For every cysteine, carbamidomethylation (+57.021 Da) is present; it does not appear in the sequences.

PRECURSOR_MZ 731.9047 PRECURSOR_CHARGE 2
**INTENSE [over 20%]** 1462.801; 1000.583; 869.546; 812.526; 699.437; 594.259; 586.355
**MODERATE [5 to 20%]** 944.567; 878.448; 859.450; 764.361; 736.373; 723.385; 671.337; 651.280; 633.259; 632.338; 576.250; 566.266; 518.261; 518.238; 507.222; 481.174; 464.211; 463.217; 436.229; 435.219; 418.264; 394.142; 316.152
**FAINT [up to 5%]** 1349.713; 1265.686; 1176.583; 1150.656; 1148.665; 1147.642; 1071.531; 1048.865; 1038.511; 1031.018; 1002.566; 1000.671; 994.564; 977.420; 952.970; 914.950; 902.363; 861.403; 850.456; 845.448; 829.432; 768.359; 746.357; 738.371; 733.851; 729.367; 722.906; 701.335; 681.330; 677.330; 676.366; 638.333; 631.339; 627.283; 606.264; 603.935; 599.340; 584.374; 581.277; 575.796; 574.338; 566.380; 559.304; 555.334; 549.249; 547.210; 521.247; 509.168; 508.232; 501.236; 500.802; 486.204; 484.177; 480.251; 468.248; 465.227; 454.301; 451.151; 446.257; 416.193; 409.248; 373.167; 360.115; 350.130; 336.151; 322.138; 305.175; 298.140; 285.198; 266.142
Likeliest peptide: LSDFMGIIPAITGK, 0.99
Modifications: none | Molecular formula: C67H111N15O19S | Theoretical neutral mass: 1461.7901 Da | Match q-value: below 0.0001 | Protein: Magnesium chelatase subunit I (SAMN05444388_10792, A0A1M5QNE8) | Position in protein: 338-351 | Species: Flavobacterium johnsoniae | Measured neutral mass: 1461.795 Da
Peak labels: 586.355 [y6] | 869.546 [y9] | 1000.583 [y10] | 699.437 [y7] | 812.526 [y8] | 1462.801 [prec] | 594.259 [b5] | 764.361 [b7] | 316.152 [b3] | 481.174 [internal SDFM] | 463.217 [b4] | 566.266 [a5] | 651.280 [b6] | 723.385 [prec-17^2] | 576.250 [b5-18] | 736.373 [a7] | 394.142 [internal DFM] | 633.259 [b6-18] | 859.450 [b8-18] | 418.264 [y4] | 574.338 [y11^2] | 722.906 [prec-18^2] | 746.357 [b7-18] | 1147.642 [y11] | 298.140 [b3-18] | 500.802 [y10^2] | 1349.713 [y13]

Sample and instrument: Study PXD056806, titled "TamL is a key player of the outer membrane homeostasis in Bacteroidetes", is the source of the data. The sample was sourced from Flavobacterium johnsoniae. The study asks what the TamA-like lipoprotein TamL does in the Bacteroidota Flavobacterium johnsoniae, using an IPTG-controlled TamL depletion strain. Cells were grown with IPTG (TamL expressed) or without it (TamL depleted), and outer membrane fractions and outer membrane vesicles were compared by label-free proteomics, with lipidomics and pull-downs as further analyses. Recorded for this sample: medium: CYE medium. Protein digestion was performed with trypsin. The instrument used was timsTOF Pro.